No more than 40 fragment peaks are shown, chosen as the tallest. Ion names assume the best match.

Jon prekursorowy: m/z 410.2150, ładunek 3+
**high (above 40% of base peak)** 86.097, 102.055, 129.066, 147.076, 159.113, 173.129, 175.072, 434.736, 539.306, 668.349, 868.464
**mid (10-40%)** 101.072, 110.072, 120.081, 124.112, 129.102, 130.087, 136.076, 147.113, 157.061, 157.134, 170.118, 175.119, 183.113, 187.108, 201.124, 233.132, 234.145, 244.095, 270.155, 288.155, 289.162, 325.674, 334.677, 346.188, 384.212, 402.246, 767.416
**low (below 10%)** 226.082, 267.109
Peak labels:
immonium L/I	86.097
immonium E	102.055
immonium H	110.072
a2	147.076
b2-H2O	157.061
int. SV-CO	159.113
int. VT-CO	173.129
b2	175.072
y1	175.119
int. VT-H2O	183.113
int. SV	187.108
int. VT	201.124
b3-H2O	244.095
int. EH	267.109
y4++	270.155
int. SVT	288.155
y2	289.162
y5-H2O++	325.674
y5++	334.677
y6++	384.212
y3	402.246
y7++	434.736
y4	539.306
y5	668.349
y6	767.416
y7	868.464
Candidate: SSSVTVEHINR
How sure: high
Other contenders: n/a
PTMs: none; Elemental formula: C50H85N17O19; Calculated monoisotopic mass: 1227.6208 Da; Precursor mass error: +2.0 ppm; Share of listed intensity explained: 82%; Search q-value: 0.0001; Taxon: Caenorhabditis elegans; Neutral mass: 1227.623 Da; Residues whose order the peaks leave open: S3-V4

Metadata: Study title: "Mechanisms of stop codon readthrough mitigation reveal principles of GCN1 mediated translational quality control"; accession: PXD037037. Species listed for the study: Caenorhabditis elegans and Homo sapiens. Cleaved with trypsin. MS/MS on Q Exactive HF, fragmentation by HCD.